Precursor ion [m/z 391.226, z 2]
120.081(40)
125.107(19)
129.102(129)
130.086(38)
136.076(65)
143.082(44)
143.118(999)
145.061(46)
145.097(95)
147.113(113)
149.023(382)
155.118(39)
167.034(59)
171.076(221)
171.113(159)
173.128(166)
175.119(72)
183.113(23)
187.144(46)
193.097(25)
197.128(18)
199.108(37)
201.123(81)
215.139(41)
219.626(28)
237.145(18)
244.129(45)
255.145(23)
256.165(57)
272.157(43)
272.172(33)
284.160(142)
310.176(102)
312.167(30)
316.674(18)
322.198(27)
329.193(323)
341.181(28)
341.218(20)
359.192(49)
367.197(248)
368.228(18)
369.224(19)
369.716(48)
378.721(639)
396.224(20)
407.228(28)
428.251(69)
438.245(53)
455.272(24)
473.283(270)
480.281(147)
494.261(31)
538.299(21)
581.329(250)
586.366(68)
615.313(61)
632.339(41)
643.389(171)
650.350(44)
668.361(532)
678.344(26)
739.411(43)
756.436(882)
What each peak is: 147.113: y1 +K, 310.176: y2 +Y, 367.197: y3 +G, 480.281: y4 +L, 581.329: y5 +T, 668.361: y6 +S, 201.123: b2 +LS, 129.102: y1-H2O, 130.086: y1-NH3, 650.350: y6-H2O, 183.113: b2-H2O, 284.160: b3-H2O, 173.128: a2, 359.192: internal STLG, 136.076: immonium Y
Call: LSTLGYK - 0.99
Modified residues: none
Chemical formula: C36H60N8O11
Intensity explained: 28%
Bonds covered: 6 of 6
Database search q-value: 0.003
Precursor neutral mass: 780.437 Da
Order taken from the database: none

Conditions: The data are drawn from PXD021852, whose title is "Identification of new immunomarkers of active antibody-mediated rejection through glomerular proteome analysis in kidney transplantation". Taxonomy: Homo sapiens. Sample details: material: laser-microdissected glomeruli from FFPE kidney allograft biopsy. Proteins were subjected to digestion with trypsin. The instrument used was Orbitrap Fusion Lumos.